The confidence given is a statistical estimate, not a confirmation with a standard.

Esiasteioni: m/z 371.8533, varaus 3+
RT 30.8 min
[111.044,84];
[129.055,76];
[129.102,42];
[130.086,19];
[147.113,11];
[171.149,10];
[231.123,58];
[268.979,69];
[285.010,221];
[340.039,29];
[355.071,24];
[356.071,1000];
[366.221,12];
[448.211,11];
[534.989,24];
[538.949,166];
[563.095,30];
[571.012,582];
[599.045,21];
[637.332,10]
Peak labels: b7 2+ (448.211), b5 (637.332)
Top hit: KLEEHEESL [0.90]
Mods: none; Chemical formula: C47H76N12O19; Monoisotopic mass: 1112.5350 Da; Bonds covered: 2 of 8; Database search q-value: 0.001; Protein: Golgin subfamily B member 1 (GOLGB1, Q14789); Residues: 260-268; Observed mass: 1112.538 Da; Residues the ladder does not order: K1-H5, S8-L9

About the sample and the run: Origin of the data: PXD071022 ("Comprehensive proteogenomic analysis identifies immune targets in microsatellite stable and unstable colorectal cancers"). Organism: Homo sapiens. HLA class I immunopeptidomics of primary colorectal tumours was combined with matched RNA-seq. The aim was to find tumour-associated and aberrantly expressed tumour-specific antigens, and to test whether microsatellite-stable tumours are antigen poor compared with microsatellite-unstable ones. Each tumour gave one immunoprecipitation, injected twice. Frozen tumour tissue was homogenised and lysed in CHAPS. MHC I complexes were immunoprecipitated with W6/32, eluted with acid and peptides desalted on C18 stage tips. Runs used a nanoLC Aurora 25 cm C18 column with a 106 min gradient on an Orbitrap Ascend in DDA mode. Enzyme field: none; sample not digested. Instrument: Orbitrap Ascend.